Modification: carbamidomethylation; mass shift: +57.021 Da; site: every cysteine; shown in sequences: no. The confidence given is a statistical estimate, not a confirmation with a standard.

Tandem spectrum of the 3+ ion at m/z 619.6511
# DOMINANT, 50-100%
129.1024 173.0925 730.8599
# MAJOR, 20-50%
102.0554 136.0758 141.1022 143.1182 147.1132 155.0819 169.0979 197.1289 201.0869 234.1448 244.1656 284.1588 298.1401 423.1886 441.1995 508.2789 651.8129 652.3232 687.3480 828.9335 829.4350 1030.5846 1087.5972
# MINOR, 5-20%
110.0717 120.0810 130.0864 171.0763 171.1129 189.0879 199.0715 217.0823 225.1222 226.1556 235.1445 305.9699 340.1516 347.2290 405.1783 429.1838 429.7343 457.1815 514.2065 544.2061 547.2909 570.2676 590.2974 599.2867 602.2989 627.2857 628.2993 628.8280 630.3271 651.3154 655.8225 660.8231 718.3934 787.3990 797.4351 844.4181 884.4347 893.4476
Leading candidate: no reliable match
Neutral mass: 1855.931 Da

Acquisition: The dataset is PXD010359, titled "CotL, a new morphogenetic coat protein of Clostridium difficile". The biological material was derived from Clostridioides difficile 630. Sample conditions: strain: 630; material: spores; extract: total spore proteins, urea 8 M. Digest: trypsin. Instrument = Q Exactive HF; fragmentation = HCD.